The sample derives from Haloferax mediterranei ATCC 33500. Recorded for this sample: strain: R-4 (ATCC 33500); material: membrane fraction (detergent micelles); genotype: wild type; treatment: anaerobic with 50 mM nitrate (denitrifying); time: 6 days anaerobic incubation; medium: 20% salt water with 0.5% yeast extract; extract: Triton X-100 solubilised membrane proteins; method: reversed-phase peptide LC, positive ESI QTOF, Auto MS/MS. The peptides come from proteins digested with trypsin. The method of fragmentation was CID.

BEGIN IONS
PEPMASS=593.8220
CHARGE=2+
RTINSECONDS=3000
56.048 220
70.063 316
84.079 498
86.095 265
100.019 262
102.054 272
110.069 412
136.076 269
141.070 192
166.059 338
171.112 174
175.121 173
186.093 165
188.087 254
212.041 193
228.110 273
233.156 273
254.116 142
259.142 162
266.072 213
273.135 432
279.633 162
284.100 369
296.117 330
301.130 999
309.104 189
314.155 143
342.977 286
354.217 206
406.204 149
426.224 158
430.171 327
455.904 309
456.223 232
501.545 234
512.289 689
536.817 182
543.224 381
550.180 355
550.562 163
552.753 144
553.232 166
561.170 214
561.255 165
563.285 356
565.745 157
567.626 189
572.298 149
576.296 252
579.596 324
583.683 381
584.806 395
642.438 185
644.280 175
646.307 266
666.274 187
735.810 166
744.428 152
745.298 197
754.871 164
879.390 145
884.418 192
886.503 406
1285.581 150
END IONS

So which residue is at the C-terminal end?
Arginine, symbol R.

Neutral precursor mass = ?
It comes to 1185.629 Da, via (m/z − 1.00728) × 2.

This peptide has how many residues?
A total of 10 residues.

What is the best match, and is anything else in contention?
1. YHEDVAALIR, probability 90%

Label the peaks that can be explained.
86.095: imm. L/I | 110.069: imm. H | 136.076: imm. Y | 175.121: y1 | 273.135: a2 | 301.130: b2 | 430.171: b3 | 512.289: y9 2+ | 584.806: precursor-H2O 2+ | 642.438: y6 | 644.280: b5 | 886.503: y8